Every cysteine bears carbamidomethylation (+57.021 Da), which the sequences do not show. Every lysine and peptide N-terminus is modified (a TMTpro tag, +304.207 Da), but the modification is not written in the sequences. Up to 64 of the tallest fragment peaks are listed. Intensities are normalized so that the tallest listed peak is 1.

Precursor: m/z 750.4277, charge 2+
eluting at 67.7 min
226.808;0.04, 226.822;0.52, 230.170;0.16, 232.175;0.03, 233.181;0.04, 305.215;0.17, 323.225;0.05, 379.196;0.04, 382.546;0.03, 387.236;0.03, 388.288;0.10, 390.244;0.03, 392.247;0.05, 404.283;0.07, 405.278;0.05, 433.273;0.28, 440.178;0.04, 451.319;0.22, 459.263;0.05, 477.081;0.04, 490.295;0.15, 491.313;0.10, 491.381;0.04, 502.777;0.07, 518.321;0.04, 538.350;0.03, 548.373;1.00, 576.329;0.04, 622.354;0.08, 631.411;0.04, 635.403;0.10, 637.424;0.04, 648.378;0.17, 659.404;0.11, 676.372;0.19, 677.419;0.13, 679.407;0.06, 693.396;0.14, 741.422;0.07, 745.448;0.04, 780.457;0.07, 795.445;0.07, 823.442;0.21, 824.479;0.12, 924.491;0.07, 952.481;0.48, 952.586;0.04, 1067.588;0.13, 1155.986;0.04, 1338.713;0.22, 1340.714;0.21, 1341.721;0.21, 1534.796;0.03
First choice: QGWFEPK
Probability correct: 0.99
Modified residues: only the fixed ones
Chemical formula: C59[13C]14H108N12[15N]4O17
Calculated monoisotopic mass: 1498.8429 Da
Intensity explained: 55%
Bonds covered: 6 of 6
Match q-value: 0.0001
Taxon: Bdellovibrio bacteriovorus
Observed mass: 1498.841 Da
Annotation:
226.808;0.04 (unknown), 226.822;0.52 (unknown), 230.170;0.16 (unknown), 232.175;0.03 (unknown), 233.181;0.04 (unknown), 305.215;0.17 (cleaved tag), 323.225;0.05 (unknown), 379.196;0.04 (unknown), 382.546;0.03 (unknown), 387.236;0.03 (unknown), 388.288;0.10 (unknown), 390.244;0.03 (unknown), 392.247;0.05 (unknown), 404.283;0.07 (unknown), 405.278;0.05 (a1), 433.273;0.28 (b1), 440.178;0.04 (unknown), 451.319;0.22 (y1), 459.263;0.05 (unknown), 477.081;0.04 (unknown), 490.295;0.15 (b2), 491.313;0.10 (unknown), 491.381;0.04 (unknown), 502.777;0.07 (unknown), 518.321;0.04 (unknown), 538.350;0.03 (unknown), 548.373;1.00 (y2), 576.329;0.04 (unknown), 622.354;0.08 (unknown), 631.411;0.04 (unknown), 635.403;0.10 (unknown), 637.424;0.04 (unknown), 648.378;0.17 (a3), 659.404;0.11 (y3-H2O), 676.372;0.19 (b3), 677.419;0.13 (y3), 679.407;0.06 (unknown), 693.396;0.14 (unknown), 741.422;0.07 (parent-H2O^2+), 745.448;0.04 (unknown), 780.457;0.07 (unknown), 795.445;0.07 (a4), 823.442;0.21 (b4), 824.479;0.12 (y4), 924.491;0.07 (a5), 952.481;0.48 (b5), 952.586;0.04 (unknown), 1067.588;0.13 (y6), 1155.986;0.04 (unknown), 1338.713;0.22 (unknown), 1340.714;0.21 (unknown), 1341.721;0.21 (unknown), 1534.796;0.03 (unknown)

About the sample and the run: organism=Bdellovibrio bacteriovorus HD100. Sample conditions: strain: HD100 and K-12 MG1655; material: cell pellet; genotype: wild type; medium: Ca/HEPES buffer. Digestion protease: trypsin. Acquisition instrument: Orbitrap Fusion Lumos.